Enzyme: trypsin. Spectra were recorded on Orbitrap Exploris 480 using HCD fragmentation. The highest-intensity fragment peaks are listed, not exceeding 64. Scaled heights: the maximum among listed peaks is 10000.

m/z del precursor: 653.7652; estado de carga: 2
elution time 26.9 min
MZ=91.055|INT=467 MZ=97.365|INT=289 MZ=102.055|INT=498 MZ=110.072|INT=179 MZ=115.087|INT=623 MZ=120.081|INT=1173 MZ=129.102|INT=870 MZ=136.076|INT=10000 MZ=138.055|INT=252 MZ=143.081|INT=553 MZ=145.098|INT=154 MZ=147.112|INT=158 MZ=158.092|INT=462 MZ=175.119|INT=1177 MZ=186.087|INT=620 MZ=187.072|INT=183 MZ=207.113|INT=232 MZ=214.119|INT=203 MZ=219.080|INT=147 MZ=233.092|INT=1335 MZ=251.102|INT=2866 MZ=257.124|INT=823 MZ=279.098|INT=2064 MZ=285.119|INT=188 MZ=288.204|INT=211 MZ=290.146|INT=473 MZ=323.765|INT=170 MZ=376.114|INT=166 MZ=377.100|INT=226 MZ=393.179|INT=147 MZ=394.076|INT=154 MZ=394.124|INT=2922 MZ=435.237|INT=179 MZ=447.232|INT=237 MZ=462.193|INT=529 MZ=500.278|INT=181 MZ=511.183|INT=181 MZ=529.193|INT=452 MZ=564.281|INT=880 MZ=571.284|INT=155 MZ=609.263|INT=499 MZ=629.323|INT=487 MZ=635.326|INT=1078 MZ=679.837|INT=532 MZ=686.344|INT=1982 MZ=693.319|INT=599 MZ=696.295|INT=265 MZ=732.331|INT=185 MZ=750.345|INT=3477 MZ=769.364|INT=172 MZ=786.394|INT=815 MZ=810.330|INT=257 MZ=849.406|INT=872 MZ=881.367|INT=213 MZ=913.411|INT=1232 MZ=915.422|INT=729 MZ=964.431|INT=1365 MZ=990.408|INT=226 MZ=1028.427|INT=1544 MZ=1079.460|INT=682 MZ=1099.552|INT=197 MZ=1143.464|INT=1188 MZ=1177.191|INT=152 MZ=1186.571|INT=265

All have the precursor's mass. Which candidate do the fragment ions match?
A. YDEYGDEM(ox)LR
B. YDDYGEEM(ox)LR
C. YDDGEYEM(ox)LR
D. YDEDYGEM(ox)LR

Choice B, YDDYGEEM(ox)LR. Looking at matched b and y ions, we get 7 for A, 11 for B, 9 for C and 7 for D.

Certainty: near certain
Matched peaks: [(136.08, "Y immonium"), (750.35, "y6"), (394.12, "b3"), (251.10, "a2"), (279.10, "b2"), (686.34, "y6-CH4SO"), (1028.43, "y8"), (964.43, "y8-CH4SO"), (913.41, "y7"), (1143.46, "y9"), (175.12, "y1"), (564.28, "y4"), (849.41, "y7-CH4SO"), (1079.46, "y9-CH4SO"), (693.32, "y5"), (102.06, "E immonium"), (629.32, "y5-CH4SO"), (158.09, "y1-NH3"), (288.20, "y2"), (732.33, "y6-H2O"), (187.07, "int(GE)"), (435.24, "y3"), (376.11, "b3-H2O")]